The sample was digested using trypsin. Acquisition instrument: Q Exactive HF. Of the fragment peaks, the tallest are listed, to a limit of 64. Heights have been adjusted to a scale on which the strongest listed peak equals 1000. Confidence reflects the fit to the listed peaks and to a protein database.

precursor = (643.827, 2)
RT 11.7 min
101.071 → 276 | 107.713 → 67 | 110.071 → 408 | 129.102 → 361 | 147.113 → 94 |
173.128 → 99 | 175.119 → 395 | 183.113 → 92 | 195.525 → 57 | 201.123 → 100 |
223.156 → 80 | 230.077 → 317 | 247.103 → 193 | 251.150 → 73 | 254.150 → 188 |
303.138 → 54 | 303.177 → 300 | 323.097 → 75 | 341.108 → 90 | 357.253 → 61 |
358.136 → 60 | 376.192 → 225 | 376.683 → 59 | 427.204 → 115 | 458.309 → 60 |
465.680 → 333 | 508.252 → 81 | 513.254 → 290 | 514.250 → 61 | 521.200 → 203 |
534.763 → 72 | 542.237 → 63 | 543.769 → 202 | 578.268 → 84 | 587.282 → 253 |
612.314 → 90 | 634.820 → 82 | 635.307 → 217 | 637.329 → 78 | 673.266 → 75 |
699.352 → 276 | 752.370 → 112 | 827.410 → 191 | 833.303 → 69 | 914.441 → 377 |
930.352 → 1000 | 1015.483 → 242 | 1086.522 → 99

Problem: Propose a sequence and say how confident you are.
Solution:
1. LSATSQSVHSNR 0.99

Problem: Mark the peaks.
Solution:
y1: 175.119
y3: 376.192
y4: 513.254
y5: 612.314
y6: 699.352
y7: 827.410
y8: 914.441
y9: 1015.483
y9^2: 508.252
y10: 1086.522
y10^2: 543.769
y11^2: 587.282
b2: 201.123
y10-H2O^2: 534.763
y11-H2O^2: 578.268
b2-H2O: 183.113
b3-H2O: 254.150
a2: 173.128
precursor-H2O^2: 634.820
precursor-NH3^2: 635.307
Imm-Q: 101.071
Imm-H: 110.071

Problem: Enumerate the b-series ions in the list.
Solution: b2.

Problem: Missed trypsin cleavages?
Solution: It has none.

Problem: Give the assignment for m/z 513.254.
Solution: At m/z 513.254: y4, corresponding to the last 4 residues (HSNR), charge 1+.

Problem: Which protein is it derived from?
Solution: WD repeat-containing protein 20 (100119692, A0A7M7H248), residues 359 to 370.